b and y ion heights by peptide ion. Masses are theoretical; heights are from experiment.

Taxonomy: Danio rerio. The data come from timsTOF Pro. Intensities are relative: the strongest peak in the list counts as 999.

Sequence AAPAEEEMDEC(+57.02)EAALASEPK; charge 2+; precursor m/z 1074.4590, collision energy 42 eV
240.1343	278	b3
244.1656	193	y2
311.1714	549	b4
373.2082	243	y3
440.2140	585	b5
460.2402	428	y4
531.2773	663	y5
569.2566	357	b6
644.3614	999	y6
698.2991	435	b7
715.3985	71	y7
786.4356	335	y8
829.3397	435	b8
915.4782	157	y9
944.3666	150	b9
1073.4092	64	b10
1075.5088	328	y10
1204.5514	100	y11
1233.4398	207	b11
1319.5784	250	y12
1433.5195	64	b13

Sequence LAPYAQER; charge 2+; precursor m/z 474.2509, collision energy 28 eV
304.1616	22	y2
432.2201	24	y3
503.2572	410	y4
666.3206	999	y5
763.3734	262	y6
834.4105	194	y7

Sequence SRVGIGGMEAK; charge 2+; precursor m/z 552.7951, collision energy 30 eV
218.1499	452	y2
244.1404	219	b2
343.2088	95	b3
347.1925	211	y3
400.2303	613	b4
478.2330	328	y4
513.3143	328	b5
535.2545	80	y5
570.3358	190	b6
592.2759	737	y6
627.3573	715	b7
705.3600	190	y7
758.3978	999	b8
762.3815	350	y8
861.4499	153	y9
887.4404	700	b9
958.4775	357	b10

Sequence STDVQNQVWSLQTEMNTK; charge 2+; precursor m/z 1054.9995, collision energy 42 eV
304.1139	418	b3
362.2034	999	y3
403.1823	479	b4
493.2439	418	y4
531.2409	642	b5
622.2865	194	y5
645.2839	377	b6
723.3342	408	y6
773.3424	418	b7
851.3928	235	y7
872.4108	591	b8
964.4768	316	y8
1051.5088	296	y9
1058.4901	194	b9
1145.5222	204	b10
1237.5881	408	y10
1258.6062	438	b11
1336.6566	367	y11

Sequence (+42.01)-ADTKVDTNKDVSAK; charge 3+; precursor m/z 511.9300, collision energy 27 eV
218.1499	204	y2
229.0819	247	b2
279.1501	170	b5++
305.1819	387	y3
324.1898	306	y6++
330.1296	187	b3
381.2112	162	y7++
404.2504	617	y4
431.7351	684	y8++
444.2089	191	b8++
458.2245	157	b4
489.2485	451	y9++
519.2773	642	y5
538.7828	561	y10++
557.2930	293	b5
565.7698	132	b10++
602.8303	429	y11++
615.3041	259	b11++
647.3723	213	y6
653.3541	429	y12++
658.8201	213	b12++
672.3199	361	b6
694.3386	217	b13++
710.8676	999	y13++
761.4152	344	y7
773.3676	344	b7
862.4629	136	y8
887.4105	140	b8
977.4898	196	y9
1015.5055	157	b9
1076.5582	42	y10
1130.5323	115	b10

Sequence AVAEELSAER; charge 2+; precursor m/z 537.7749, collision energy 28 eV
242.1499	756	b3
304.1616	294	y2
371.1925	227	b4
375.1987	76	y3
462.2307	789	y4
500.2351	479	b5
575.3148	999	y5
613.3192	76	b6
704.3574	445	y6
833.4000	344	y7
904.4371	537	y8
1003.5055	453	y9

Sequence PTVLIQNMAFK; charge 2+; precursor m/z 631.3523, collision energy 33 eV
199.1077	152	b2
294.1812	999	y2
298.1761	228	b3
365.2183	734	y3
411.2602	582	b4
496.2588	114	y4
524.3442	443	b5
610.3018	506	y5
652.4028	847	b6
738.3604	708	y6
766.4457	253	b7
851.4444	531	y7
897.4863	531	b8
964.5284	443	y8
968.5234	582	b9
1063.5969	632	y9
1164.6445	126	y10

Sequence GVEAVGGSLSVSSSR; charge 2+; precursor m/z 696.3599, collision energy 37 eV
262.1510	260	y2
286.1397	187	b3
349.1830	120	y3
357.1768	199	b4
436.2150	208	y4
456.2453	165	b5
513.2667	61	b6
535.2834	257	y5
570.2882	28	b7
622.3155	736	y6
657.3203	40	b8
735.3995	126	y7
770.4043	147	b9
822.4316	211	y8
857.4363	40	b10
879.4531	539	y9
936.4745	999	y10
956.5048	70	b11
1035.5430	328	y11
1106.5801	104	y12
1235.6226	31	y13

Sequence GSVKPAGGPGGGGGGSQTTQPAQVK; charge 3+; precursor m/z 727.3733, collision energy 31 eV
246.1812	305	y2
335.6978	272	y6++
372.2242	363	b4
374.2398	283	y3
386.2216	219	y7++
404.7192	353	b10++
436.7455	214	y8++
445.2769	198	y4
461.7407	240	b12++
490.2514	262	b13++
500.7747	219	y9++
518.7621	246	b14++
540.3140	251	b6
542.3297	999	y5
544.2908	118	y10++
547.2729	240	b15++
572.8015	203	y11++
590.7889	599	b16++
597.3355	160	b7
601.3122	305	y12++
629.8229	118	y13++
654.3569	171	b8
654.8182	427	b17++
658.3337	230	y14++
670.3882	283	y6
686.8444	369	y15++
705.3420	256	b18++
715.3552	246	y16++
751.4097	214	b9
755.8658	246	b19++
763.8815	139	y17++
771.4359	833	y7
792.3923	460	y18++
808.4312	53	b10
819.8951	379	b20++
820.9030	246	y19++
865.4526	278	b11
872.4836	679	y8
903.9401	379	b22++
904.9479	310	y21++
922.4741	123	b12
967.9694	176	b23++
968.9954	48	y22++
979.4955	144	b13
1000.5422	53	y9
1017.5036	289	b24++
1018.5296	230	y23++
1036.5171	107	b14
1087.5742	53	y10
1093.5385	134	b15
1144.5957	123	y11
1180.5706	155	b16
1201.6172	299	y12
1308.6292	112	b17
1510.7245	53	b19